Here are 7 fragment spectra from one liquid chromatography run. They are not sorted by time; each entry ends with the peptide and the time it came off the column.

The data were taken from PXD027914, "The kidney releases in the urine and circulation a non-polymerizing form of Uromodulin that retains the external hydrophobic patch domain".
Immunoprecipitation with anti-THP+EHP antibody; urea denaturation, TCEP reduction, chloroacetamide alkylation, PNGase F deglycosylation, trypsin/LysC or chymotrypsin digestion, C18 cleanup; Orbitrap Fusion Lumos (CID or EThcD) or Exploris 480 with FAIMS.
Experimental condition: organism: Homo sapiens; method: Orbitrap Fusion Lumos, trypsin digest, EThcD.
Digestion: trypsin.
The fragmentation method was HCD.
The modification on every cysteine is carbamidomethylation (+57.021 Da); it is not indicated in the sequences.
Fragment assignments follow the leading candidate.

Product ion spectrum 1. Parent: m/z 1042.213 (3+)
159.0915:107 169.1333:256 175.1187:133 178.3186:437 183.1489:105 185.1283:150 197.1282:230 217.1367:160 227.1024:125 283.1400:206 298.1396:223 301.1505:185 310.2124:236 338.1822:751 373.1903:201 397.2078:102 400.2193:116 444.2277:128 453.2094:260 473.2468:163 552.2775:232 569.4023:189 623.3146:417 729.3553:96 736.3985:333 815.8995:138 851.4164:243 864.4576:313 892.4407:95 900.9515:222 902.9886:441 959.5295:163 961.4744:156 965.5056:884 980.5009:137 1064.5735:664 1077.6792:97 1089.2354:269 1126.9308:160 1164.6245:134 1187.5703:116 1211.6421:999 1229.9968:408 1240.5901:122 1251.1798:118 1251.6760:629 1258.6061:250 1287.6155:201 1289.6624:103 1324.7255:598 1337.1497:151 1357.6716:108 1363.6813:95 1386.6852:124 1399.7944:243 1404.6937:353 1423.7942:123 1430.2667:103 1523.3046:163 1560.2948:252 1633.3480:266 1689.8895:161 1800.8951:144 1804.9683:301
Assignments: 175.1187 -> y1, 185.1283 -> internal LA, 217.1367 -> a2, 227.1024 -> internal PE, 298.1396 -> internal PEA, 338.1822 -> y2, 373.1903 -> b3, 397.2078 -> internal PEAV, 444.2277 -> b4, 453.2094 -> y3, 552.2775 -> y4, 623.3146 -> y5, 736.3985 -> y6, 815.8995 -> b15++, 851.4164 -> b16++, 864.4576 -> y7, 892.4407 -> b17-NH3++, 900.9515 -> b17++, 965.5056 -> y8, 1064.5735 -> y9, 1211.6421 -> y10, 1289.6624 -> b12, 1324.7255 -> y11, 1386.6852 -> b13-H2O, 1404.6937 -> b13, 1423.7942 -> y12, 1800.8951 -> b17
Call: MIQAPILHVNGDDPEAVLFVTQLAVDYR, 0.99
RT (min): 165.3

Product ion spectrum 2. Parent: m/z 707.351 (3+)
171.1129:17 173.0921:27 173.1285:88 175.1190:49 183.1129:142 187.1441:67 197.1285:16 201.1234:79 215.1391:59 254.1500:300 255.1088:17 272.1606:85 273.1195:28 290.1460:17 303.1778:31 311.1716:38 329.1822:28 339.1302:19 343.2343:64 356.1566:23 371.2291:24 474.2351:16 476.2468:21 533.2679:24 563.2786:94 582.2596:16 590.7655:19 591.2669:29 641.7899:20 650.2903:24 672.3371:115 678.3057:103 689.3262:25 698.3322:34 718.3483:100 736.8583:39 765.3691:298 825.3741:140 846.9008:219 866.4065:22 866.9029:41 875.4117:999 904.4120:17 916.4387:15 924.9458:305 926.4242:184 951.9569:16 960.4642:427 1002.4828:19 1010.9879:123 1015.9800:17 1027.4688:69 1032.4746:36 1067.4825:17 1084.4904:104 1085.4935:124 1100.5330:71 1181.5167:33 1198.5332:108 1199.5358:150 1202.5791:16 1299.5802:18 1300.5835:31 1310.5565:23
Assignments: 171.1129 -> internal AV, 173.0921 -> internal TA, 173.1285 -> a2, 175.1190 -> y1, 183.1129 -> b2-H2O, 197.1285 -> internal PV, 201.1234 -> b2, 254.1500 -> b3-H2O, 272.1606 -> b3, 303.1778 -> y3, 343.2343 -> a4, 371.2291 -> b4, 533.2679 -> y5, 672.3371 -> y13++, 718.3483 -> y7, 736.8583 -> y14++, 765.3691 -> y15++, 846.9008 -> y16++, 866.4065 -> y17-H2O++, 866.9029 -> y17-NH3++, 875.4117 -> y17++, 904.4120 -> y9, 916.4387 -> y18-NH3++, 924.9458 -> y18++, 951.9569 -> y19-NH3++, 960.4642 -> y19++, 1010.9879 -> y20++, 1100.5330 -> y11
Call: VTAVGYGESRPVADNATEAGR, 0.99
Probable co-eluting peptide: LTNGTTFDSSVDR, charge 2, m/z 706.84; its peaks: 215.1391 -> b2, 290.1460 -> y2, 329.1822 -> b3, 476.2468 -> y4, 563.2786 -> y5, 678.3057 -> y6, 825.3741 -> y7, 926.4242 -> y8, 1027.4688 -> y9, 1084.4904 -> y10, 1198.5332 -> y11, 1299.5802 -> y12
RT (min): 40.2

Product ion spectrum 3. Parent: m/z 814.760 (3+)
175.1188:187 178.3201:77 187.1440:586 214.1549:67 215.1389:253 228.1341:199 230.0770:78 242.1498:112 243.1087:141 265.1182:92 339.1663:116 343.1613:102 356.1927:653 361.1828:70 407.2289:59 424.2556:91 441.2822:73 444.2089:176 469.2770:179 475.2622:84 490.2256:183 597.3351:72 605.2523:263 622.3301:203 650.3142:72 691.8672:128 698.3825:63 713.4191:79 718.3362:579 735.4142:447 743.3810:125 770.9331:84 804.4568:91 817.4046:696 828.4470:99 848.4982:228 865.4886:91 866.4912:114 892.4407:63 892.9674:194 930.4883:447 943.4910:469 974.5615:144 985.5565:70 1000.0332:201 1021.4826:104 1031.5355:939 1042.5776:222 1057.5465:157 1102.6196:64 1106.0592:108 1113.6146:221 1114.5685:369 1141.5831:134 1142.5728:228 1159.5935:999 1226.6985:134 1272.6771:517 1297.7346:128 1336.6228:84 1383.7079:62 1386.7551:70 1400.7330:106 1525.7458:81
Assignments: 175.1188 -> y1, 187.1440 -> a2, 215.1389 -> b2, 242.1498 -> internal LAG, 343.1613 -> internal LND, 444.2089 -> b4, 475.2622 -> y4, 622.3301 -> y5, 713.4191 -> y13++, 735.4142 -> y6, 743.3810 -> y20+++, 770.9331 -> y14++, 828.4470 -> y15++, 848.4982 -> y7, 892.9674 -> y16++, 943.4910 -> y17++, 985.5565 -> y8, 1000.0332 -> y18++, 1042.5776 -> y9, 1057.5465 -> y19++, 1106.0592 -> y20-NH3++, 1113.6146 -> y10, 1114.5685 -> y20++, 1226.6985 -> y11, 1297.7346 -> y12
Call: TLNDLTEDDKALAGHILFTAQR, 0.99
RT (min): 105.3

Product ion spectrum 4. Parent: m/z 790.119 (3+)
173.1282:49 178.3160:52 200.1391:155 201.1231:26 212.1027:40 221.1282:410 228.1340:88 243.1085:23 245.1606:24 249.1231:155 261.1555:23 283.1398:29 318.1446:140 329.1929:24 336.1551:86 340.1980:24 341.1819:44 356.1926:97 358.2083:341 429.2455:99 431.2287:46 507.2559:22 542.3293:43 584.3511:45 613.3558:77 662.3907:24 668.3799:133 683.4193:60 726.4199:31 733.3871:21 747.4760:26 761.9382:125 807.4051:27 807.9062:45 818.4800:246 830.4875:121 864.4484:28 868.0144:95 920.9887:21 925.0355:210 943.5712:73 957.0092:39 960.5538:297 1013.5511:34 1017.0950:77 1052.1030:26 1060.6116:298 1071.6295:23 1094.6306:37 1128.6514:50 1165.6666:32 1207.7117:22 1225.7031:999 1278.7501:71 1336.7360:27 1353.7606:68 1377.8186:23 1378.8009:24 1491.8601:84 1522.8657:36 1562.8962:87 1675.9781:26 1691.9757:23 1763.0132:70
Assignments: 173.1282 -> internal SI-CO, 201.1231 -> internal SI, 212.1027 -> internal PN, 221.1282 -> a2, 249.1231 -> b2, 261.1555 -> y2, 283.1398 -> internal APN, 318.1446 -> b3-H2O, 336.1551 -> b3, 340.1980 -> y3-H2O, 341.1819 -> y3-NH3, 358.2083 -> y3, 429.2455 -> y4, 431.2287 -> b4-H2O, 542.3293 -> y5, 662.3907 -> y12++, 726.4199 -> y13++, 733.3871 -> b7, 761.9382 -> y14++, 818.4800 -> y15++, 868.0144 -> y16++, 925.0355 -> y17++, 960.5538 -> y18++, 1017.0950 -> y19++, 1052.1030 -> y20-NH3++, 1060.6116 -> y20++, 1522.8657 -> y14
Call: TFSIANVIAQTNRPTLVLAPNK, 0.99
Probable co-eluting peptide: NIQPGQLFVALAGPR, charge 2, m/z 790.95; its peaks: 228.1340 -> b2, 329.1929 -> y3, 356.1926 -> b3, 584.3511 -> y6, 683.4193 -> y7, 830.4875 -> y8, 943.5712 -> y9, 1071.6295 -> y10, 1128.6514 -> y11, 1225.7031 -> y12, 1353.7606 -> y13
RT (min): 125.4

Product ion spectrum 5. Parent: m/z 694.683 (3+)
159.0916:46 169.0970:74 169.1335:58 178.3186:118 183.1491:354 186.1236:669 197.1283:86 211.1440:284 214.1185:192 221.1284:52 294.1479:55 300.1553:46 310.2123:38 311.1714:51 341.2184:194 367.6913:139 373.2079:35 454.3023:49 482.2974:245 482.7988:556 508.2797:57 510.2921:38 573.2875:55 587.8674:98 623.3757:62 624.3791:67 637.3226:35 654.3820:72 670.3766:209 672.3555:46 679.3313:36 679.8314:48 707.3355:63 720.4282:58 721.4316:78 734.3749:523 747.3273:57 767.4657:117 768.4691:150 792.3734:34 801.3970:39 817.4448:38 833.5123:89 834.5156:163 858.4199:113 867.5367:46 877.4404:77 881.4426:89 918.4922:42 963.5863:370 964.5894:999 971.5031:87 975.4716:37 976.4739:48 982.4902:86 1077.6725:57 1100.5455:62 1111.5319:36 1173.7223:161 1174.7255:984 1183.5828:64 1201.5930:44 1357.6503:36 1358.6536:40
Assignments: 294.1479 -> y2, 367.6913 -> y6++, 508.2797 -> y4, 573.2875 -> b5, 637.3226 -> y5, 670.3766 -> y6-CH4SO, 672.3555 -> b6, 734.3749 -> y6, 801.3970 -> b7, 817.4448 -> y7-CH4SO, 858.4199 -> b8, 881.4426 -> y7, 918.4922 -> y8-CH4SO, 971.5031 -> b9, 982.4902 -> y8, 1100.5455 -> b10, 1111.5319 -> y9, 1183.5828 -> b11-H2O, 1201.5930 -> b11
Call: SKEDIVEGLETFPETLM[+15.9949]K, 0.99
RT (min): 110.7

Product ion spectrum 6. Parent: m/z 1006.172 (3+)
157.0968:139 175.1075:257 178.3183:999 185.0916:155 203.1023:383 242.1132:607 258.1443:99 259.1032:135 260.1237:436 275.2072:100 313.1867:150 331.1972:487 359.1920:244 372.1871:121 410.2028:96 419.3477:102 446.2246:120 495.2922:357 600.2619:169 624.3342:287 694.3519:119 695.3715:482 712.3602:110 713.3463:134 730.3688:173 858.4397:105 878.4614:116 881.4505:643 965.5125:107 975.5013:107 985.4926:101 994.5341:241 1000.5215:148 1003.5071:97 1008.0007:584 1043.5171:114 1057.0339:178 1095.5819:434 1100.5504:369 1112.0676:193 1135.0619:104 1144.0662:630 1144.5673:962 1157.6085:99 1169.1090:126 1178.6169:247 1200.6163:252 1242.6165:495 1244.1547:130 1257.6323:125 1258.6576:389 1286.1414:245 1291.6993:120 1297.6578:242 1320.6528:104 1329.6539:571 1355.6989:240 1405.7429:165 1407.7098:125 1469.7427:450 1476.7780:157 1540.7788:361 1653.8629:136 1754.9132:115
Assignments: 157.0968 -> internal GV, 175.1075 -> a2, 185.0916 -> b2-H2O, 203.1023 -> b2, 242.1132 -> b3-H2O, 258.1443 -> internal TGV, 259.1032 -> internal SGN, 260.1237 -> b3, 275.2072 -> y2, 331.1972 -> a4, 359.1920 -> b4, 372.1871 -> internal SGNL, 446.2246 -> b5, 495.2922 -> y4, 600.2619 -> b7-NH3, 624.3342 -> y5, 695.3715 -> y6, 712.3602 -> b8-H2O, 713.3463 -> b8-NH3, 730.3688 -> b8, 881.4505 -> y7, 985.4926 -> b11-H2O, 994.5341 -> y8, 1003.5071 -> b11, 1057.0339 -> y19++, 1095.5819 -> y9, 1100.5504 -> y20++, 1112.0676 -> y21-CH4SO++, 1135.0619 -> y21-H2O++, 1144.0662 -> y21++, 1144.5673 -> y21++ isotope, 1178.6169 -> y10-CH4SO, 1200.6163 -> y22++, 1242.6165 -> y10, 1257.6323 -> y23++, 1286.1414 -> y24++, 1291.6993 -> y11-CH4SO, 1297.6578 -> y25-CH4SO++, 1320.6528 -> y25-H2O++, 1329.6539 -> y25++, 1355.6989 -> y11, 1405.7429 -> y12-CH4SO, 1407.7098 -> y27++, 1469.7427 -> y12, 1476.7780 -> y13-CH4SO, 1540.7788 -> y13, 1653.8629 -> y14, 1754.9132 -> y15
Call: TTGVSGNLSSVGSDTLANLM[+15.9949]TLWAEGYKK, 0.99
RT (min): 162.2

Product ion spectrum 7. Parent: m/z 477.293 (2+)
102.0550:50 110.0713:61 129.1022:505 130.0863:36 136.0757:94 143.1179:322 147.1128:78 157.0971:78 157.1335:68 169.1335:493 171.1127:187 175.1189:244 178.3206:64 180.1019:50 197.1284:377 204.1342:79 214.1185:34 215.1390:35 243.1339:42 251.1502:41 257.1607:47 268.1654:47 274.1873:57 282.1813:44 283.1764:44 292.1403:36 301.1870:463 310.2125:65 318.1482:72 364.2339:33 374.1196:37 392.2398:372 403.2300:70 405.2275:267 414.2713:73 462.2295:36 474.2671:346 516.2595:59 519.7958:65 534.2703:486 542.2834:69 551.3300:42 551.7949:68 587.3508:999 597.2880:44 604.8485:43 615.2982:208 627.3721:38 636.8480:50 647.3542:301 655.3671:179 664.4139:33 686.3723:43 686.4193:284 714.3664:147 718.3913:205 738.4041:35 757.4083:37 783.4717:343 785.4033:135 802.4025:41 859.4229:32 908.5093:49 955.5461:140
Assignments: 143.1179 -> a2, 171.1127 -> b2, 175.1189 -> y1, 268.1654 -> b3, 310.2125 -> internal LPV, 392.2398 -> y7++, 403.2300 -> y3, 474.2671 -> y4, 587.3508 -> y5, 686.4193 -> y6, 783.4717 -> y7
Call: GLPVIAIDR, 0.99
Probable co-eluting peptide: KLDEEVALEMVR, charge 3, m/z 477.92; its peaks: 274.1873 -> y2, 405.2275 -> y3, 534.2703 -> y4, 615.2982 -> b5, 647.3542 -> y5, 714.3664 -> b6, 718.3913 -> y6, 785.4033 -> b7
RT (min): 74.3